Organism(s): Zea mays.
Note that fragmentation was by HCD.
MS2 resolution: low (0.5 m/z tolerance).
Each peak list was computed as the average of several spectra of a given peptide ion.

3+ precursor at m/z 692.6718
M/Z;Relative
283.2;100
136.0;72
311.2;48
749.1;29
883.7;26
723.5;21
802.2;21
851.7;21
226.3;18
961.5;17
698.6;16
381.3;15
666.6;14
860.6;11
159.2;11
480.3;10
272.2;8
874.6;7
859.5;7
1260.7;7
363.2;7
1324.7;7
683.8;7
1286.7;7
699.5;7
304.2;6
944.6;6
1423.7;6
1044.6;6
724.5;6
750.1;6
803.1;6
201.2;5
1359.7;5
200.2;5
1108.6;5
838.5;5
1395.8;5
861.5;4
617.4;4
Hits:
1) FYVGLTASEM(+15.99)THGWVHPK [99%]
Calculated mass: 2074.9935 Da
Identified fragments: 136.0 Imm-Y; 159.2 Imm-W; 226.3 y_2-H2O; 283.2 a_2; 311.2 b_2; 363.2 y_3-H2O; 381.3 y_3; 480.3 y_4; 666.6 y_5; 698.6 y_12++; 723.5 y_6; 749.1 y_13++; 860.6 y_7; 861.5 y_7 iso1; 874.6 y_16-H2O++; 883.7 y_16++; 944.6 y_8-NH3; 961.5 y_8; 1108.6 y_9; 1324.7 y_11; 1395.8 y_12